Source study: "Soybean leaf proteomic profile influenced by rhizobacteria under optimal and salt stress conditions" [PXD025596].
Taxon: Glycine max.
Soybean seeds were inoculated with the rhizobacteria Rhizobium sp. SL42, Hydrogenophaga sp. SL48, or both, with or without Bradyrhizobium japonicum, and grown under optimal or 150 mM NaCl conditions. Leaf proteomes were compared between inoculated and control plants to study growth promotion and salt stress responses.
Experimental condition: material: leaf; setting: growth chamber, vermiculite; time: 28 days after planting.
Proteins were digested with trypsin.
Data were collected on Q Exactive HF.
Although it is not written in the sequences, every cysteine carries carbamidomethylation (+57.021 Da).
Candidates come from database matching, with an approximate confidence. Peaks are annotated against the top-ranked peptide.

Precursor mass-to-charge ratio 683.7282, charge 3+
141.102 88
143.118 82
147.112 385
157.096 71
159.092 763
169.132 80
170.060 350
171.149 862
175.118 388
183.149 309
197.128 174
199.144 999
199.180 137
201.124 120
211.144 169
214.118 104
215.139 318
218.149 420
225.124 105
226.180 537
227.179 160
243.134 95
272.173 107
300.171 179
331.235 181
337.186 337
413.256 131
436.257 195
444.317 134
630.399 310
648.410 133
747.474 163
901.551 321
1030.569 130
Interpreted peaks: 147.112 (y1); 218.149 (y2); 331.235 (y3); 444.317 (y4); 630.399 (y5); 901.551 (y8); 199.144 (b2); 648.410 (b7); 747.474 (b8); 201.124 (y2-17); 171.149 (a2); 183.149 (int. LP-28); 197.128 (int. TI-18); 211.144 (int. LP); 214.118 (int. VN); 215.139 (int. TI); 272.173 (int. IW-28); 300.171 (int. IW); 337.186 (int. PPAA); 413.256 (int. IWL); 436.257 (int. PPAAV); 159.092 (immonium W)
First choice: VVLPPAAVNSAEGTIWLIAK
Reliability: 90%
Other candidates: n/a
Formula: C96H157N23O26; Mass error: -2.1 ppm; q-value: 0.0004; From protein: Lipoxygenase (LOC100802459, I1KH70); Species: Glycine max; Precursor neutral mass: 2048.163 Da